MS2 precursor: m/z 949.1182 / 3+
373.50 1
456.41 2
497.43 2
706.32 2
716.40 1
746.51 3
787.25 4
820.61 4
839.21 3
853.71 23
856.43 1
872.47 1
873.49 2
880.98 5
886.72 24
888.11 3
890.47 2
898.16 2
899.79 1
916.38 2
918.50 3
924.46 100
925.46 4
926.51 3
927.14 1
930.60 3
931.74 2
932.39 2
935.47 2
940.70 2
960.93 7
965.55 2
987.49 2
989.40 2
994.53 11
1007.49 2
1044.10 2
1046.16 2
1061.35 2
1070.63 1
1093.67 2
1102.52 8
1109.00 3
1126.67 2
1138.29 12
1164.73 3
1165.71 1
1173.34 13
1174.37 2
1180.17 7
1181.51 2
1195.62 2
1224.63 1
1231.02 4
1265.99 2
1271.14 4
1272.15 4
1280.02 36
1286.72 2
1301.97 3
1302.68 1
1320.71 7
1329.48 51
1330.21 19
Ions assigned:
994.53: y19^2
1044.10: y20^2
746.51: b13^2
960.93: b17^2
1173.34: b22^2
1280.02: b24^2
1329.48: b25^2
Candidate peptides:
  SLDEGQEVEFDLEDGEKGPQAANVVLG: 0.90
Elemental formula: C121H189N31O48; Error: +0.9 ppm; Intensity explained: 29%; Backbone bonds with an ion: 7 of 26; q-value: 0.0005

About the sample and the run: Species listed for the study: Bathymodiolus thermophilus and Bathymodiolus azoricus. Recorded for this sample: material: gill tissue. Peptides were generated by digestion with trypsin. Expect fragment mass errors of up to 0.5 m/z.